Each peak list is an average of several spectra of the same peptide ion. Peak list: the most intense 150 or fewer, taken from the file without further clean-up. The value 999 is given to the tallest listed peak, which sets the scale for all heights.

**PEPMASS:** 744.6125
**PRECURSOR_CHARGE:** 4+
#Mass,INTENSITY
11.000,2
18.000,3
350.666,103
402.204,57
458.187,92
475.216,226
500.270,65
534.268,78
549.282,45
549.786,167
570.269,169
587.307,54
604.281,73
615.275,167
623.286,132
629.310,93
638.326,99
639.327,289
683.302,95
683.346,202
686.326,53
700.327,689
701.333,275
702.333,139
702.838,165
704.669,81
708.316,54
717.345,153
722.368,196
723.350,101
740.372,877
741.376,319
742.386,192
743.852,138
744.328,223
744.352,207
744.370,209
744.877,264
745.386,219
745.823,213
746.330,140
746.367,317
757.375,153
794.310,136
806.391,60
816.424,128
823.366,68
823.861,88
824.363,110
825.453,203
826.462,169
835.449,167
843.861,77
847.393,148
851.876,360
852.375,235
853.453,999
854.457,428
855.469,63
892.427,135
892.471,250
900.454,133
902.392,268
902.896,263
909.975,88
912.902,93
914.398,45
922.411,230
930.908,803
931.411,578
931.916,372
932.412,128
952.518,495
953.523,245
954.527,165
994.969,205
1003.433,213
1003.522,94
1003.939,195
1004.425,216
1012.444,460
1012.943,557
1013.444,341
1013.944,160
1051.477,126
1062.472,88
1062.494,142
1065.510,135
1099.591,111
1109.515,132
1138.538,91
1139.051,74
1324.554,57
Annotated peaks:
ion	m/z
y5+	475.216
y7+	700.327
y7++	350.666
y8+	847.393
y10+	1051.477
y12++	623.286
y16++	823.366
y17++	851.876
y18++	902.392
y19++	930.908
y20++	1012.444
y21+++	708.316
b5+	570.269
b6+	683.346
b7+	740.372
b8+	853.453
b9+	952.518
b22++	1138.538
y5-NH3+	458.187
y7-NH3+	683.302
y20-H2O++	1003.433
y22-H2O++	1109.515
b7-H2O+	722.368
b8-H2O+	835.449
a8+	825.453
internal PEEILG	639.327
y7+ 13C	701.333
y7+ 13C2	702.333
b7+ 13C	741.376
b7+ 13C2	742.386
y16++ 13C	823.861
y16++ 13C2	824.363
a8+ 13C	826.462
y17++ 13C	852.375
b8+ 13C	854.457
b8+ 13C2	855.469
y18++ 13C	902.896
y19++ 13C	931.411
y19++ 13C2	931.916
y19++ 13C3	932.412
b9+ 13C	953.523
b9+ 13C2	954.527
y20-H2O++ 13C	1003.939
y20-H2O++ 13C2	1004.425
y20++ 13C	1012.943
y20++ 13C2	1013.444
y20++ 13C3	1013.944
b22++ 13C	1139.051
Leading candidate: TPEEILGIVYGTGNSAQHGGFFPQGADGR
Certainty: high, 99%
Mods: none; Formula: C131H195N37O43; Calculated mass: 2974.4209 Da; Explained intensity: 69%; Backbone bonds with an ion: 14 of 28; Order taken from the database: T1-I5, N14-Q17, H18-G19, G20-F21, P23-Q24, G25-R29

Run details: The analysed material came from Zea mays. How were the ions fragmented? By CID.